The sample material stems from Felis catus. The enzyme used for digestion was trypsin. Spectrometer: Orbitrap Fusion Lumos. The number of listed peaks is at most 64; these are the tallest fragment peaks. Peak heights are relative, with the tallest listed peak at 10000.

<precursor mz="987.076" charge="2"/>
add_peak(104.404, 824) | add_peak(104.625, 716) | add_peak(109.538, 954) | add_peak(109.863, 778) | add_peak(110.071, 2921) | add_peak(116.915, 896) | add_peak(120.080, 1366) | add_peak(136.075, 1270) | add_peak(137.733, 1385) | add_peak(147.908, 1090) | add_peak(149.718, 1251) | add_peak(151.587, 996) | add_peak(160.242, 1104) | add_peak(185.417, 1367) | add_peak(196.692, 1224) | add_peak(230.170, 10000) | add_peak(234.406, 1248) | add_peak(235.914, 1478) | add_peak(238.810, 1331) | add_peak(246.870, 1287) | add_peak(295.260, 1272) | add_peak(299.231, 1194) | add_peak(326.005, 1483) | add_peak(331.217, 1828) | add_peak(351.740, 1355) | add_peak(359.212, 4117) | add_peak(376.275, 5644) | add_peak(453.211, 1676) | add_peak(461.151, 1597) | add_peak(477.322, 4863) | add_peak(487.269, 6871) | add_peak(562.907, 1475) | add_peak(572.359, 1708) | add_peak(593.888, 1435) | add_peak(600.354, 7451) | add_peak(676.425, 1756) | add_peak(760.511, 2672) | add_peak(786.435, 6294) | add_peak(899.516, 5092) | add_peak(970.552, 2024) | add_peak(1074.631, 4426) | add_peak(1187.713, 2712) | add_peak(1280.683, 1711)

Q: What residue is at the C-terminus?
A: K = lysine.

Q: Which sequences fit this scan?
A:
#1 (tmt)-EQLWLANEGLITK(tmt), near certain

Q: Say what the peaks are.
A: 376.275 is y1 +K(tmt), 477.322 is y2 +T, 760.511 is y5 +GLI, 1074.631 is y8 +ANE, 1187.713 is y9 +L, 359.212 is b1 +(tmt)-E, 487.269 is b2 +Q, 600.354 is b3 +L, 786.435 is b4 +W, 899.516 is b5 +L, 970.552 is b6 +A, 331.217 is a1, 572.359 is a3, 230.170 is whole tag